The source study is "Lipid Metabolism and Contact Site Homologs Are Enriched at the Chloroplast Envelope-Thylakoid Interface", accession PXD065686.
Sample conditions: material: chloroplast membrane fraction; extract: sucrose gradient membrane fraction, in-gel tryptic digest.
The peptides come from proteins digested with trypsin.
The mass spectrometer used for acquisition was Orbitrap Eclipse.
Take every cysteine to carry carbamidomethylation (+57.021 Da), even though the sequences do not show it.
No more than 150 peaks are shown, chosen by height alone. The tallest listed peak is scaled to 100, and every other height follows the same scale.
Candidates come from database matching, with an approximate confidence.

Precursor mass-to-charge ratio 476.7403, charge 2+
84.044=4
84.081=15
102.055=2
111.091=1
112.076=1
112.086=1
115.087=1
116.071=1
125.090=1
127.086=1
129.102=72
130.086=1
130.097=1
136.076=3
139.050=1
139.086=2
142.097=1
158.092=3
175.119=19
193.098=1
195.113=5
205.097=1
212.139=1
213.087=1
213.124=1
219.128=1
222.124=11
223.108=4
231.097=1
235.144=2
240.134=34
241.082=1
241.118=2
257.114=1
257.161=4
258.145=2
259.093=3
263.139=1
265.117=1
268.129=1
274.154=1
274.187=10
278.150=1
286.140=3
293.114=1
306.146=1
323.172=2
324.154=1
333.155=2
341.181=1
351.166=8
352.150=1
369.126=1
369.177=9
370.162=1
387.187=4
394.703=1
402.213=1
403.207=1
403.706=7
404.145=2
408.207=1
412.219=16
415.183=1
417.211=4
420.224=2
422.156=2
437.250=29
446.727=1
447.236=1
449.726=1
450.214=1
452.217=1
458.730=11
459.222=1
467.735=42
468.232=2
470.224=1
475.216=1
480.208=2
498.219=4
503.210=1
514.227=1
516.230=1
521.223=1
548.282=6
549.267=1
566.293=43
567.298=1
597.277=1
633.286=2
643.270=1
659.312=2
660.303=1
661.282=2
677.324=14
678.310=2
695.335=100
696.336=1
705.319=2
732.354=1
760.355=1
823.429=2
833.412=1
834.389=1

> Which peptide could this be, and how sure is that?
EKEEYVR
Estimated confidence: firm, 99%
Competing matches: n/a

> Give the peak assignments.
imm. E-H2O at 84.044, imm. K-NH3 at 84.081, a1 at 102.055, imm. R-NH3 at 112.086, imm. Y at 136.076, y1-NH3 at 158.092, y1 at 175.119, internal-EE-CO at 231.097, internal-YV-CO at 235.144, b2-H2O at 240.134, internal-EE-H2O at 241.082, b2-NH3 at 241.118, y2-NH3 at 257.161, b2 at 258.145, internal-EE at 259.093, internal-YV at 263.139, internal-EY-CO at 265.117, y2 at 274.187, internal-EY at 293.114, b3-H2O at 369.177, b3-NH3 at 370.162, b3 at 387.187, y6-NH3²⁺ at 403.706, internal-EEY-H2O at 404.145, y6²⁺ at 412.219, y3-NH3 at 420.224, internal-EEY at 422.156, y3 at 437.250, prec-H2O²⁺ at 467.735, prec-H2O²⁺ 13C at 468.232, b4-H2O at 498.219, b4 at 516.230, internal-EEYV at 521.223, y4-H2O at 548.282, y4-NH3 at 549.267, y4 at 566.293, y4 13C at 567.298, b5-H2O at 661.282, y5-H2O at 677.324, y5-NH3 at 678.310, y5 at 695.335, y5 13C at 696.336, b6-H2O at 760.355, y6 at 823.429

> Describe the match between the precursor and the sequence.
Error -0.1 ppm vs. calculated m/z 476.7404.

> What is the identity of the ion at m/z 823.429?
Ion: y6. m/z: 823.429. Corresponds to the last 6 residues (KEEYVR), charge 1+.